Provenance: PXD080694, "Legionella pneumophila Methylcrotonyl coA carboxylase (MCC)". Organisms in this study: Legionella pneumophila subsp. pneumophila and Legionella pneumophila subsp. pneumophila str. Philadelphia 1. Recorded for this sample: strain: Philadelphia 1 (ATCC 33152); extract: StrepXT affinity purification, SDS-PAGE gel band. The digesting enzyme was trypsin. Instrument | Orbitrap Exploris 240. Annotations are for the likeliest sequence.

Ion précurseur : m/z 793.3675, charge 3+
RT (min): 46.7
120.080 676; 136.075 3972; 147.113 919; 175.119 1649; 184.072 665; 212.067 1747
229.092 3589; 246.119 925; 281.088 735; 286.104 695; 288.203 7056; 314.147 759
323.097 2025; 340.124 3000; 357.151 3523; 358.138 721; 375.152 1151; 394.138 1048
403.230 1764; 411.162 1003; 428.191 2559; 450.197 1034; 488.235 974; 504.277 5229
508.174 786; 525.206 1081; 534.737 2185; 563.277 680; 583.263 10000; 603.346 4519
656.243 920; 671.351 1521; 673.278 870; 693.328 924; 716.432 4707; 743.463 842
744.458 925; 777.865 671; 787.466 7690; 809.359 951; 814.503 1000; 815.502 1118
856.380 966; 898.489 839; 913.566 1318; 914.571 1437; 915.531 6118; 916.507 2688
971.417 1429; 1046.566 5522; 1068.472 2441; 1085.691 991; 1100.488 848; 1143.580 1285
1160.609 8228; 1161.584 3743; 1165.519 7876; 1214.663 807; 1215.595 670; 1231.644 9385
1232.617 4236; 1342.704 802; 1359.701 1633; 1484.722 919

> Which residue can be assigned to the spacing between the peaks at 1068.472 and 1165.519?
The peaks are 97.047 apart, matching proline (P) with residue mass 97.053.

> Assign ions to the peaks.
147.113 y1 +K; 693.328 y6; 856.380 y7 +Y; 971.417 y8 +D; 1068.472 y9 +P; 534.737 y9++; 1165.519 y10 +P; 583.263 y10++; 375.152 b4; 488.235 b5 +I; 809.359 b8 +YTG; 1100.488 b10 +YQ; 286.104 b3-H2O; 450.197 internal-TGYQ; 136.075 imm. Y

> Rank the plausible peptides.
* TDSAIYTGYQIPPDYDSLC[+57.0215]AK (very strong, 99%)

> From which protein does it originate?
Biotin carboxylase (lpg2664, Q5ZS55, Legionella pneumophila), residues 367 to 387.